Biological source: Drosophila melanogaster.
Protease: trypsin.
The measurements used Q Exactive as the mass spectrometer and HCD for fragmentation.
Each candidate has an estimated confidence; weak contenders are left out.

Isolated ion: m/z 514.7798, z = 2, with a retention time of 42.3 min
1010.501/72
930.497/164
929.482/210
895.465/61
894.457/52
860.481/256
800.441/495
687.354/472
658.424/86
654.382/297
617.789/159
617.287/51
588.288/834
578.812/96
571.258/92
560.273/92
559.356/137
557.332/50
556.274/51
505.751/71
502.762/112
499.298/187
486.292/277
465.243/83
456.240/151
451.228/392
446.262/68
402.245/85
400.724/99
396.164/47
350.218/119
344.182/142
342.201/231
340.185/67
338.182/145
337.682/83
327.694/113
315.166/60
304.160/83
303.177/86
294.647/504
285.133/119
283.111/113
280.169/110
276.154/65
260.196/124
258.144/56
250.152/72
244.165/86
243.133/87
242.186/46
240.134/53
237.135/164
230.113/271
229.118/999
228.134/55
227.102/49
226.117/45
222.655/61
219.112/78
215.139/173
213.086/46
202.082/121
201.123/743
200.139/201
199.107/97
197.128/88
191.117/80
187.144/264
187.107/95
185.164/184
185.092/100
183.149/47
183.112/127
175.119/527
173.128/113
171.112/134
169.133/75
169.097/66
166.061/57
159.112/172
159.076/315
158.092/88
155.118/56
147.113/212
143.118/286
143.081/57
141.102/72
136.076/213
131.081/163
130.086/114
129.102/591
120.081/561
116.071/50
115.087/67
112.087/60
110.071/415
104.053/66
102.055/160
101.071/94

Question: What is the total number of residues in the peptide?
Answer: 8 residues long.

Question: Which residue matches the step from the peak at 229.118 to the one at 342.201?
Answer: gap=113.083; residue=leucine or isoleucine (L/I); residue mass=113.084

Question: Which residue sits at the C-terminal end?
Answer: Residue: arginine (R).

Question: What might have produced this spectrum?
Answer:
1) VELVHFER (prob. 99%)

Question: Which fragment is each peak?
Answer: {"y1": 175.119, "y2": 304.160, "y3": 451.228, "y4": 588.288, "y4²⁺": 294.647, "y5": 687.354, "y5²⁺": 344.182, "y6": 800.441, "y6²⁺": 400.724, "y7": 929.482, "y7²⁺": 465.243, "b2": 229.118, "b3": 342.201, "y1-NH3": 158.092, "y4-NH3": 571.258, "y7-H2O²⁺": 456.240, "a2": 201.123, "internal EL-CO": 215.139, "internal VH": 237.135, "internal EL": 243.133, "internal HF": 285.133, "internal LVH": 350.218, "Imm-E": 102.055, "Imm-H": 110.071, "Imm-R-NH3": 112.087, "Imm-F": 120.081}

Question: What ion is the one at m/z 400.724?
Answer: The peak at m/z 400.724 belongs to y6²⁺, i.e. the last 6 residues (LVHFER), charge 2+.

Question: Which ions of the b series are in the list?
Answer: b2 and b3.